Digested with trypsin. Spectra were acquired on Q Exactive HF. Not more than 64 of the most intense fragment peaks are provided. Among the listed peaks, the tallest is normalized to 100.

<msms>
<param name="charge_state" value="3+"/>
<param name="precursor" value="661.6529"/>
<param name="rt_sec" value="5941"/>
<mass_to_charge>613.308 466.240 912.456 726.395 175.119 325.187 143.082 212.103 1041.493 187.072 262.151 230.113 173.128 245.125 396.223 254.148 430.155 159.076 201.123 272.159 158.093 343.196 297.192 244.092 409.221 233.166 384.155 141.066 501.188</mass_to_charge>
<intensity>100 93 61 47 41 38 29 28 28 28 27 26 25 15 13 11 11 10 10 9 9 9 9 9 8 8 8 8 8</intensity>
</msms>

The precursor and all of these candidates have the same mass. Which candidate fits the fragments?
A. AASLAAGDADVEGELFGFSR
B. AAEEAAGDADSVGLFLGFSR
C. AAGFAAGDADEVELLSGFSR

Candidate A. b and y ions matched: 11 for A, 6 for B and 5 for C.

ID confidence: confident
Fragment ions: 613.308: y5+ | 466.240: y4+ | 912.456: y8+ | 726.395: y6+ | 175.119: y1+ | 325.187: b4-H2O+ | 143.082: b2+ | 212.103: b3-H2O+ | 1041.493: y9+ | 187.072: internal DA | 262.151: y2+ | 230.113: b3+ | 173.128: internal SL-CO | 245.125: y2-NH3+ | 396.223: b5-H2O+ | 254.148: internal ASL-H2O | 159.076: internal AS | 201.123: internal SL | 272.159: internal ASL | 158.093: y1-NH3+ | 343.196: b4+ | 244.092: internal AGD | 409.221: y3+ | 141.066: internal AS-H2O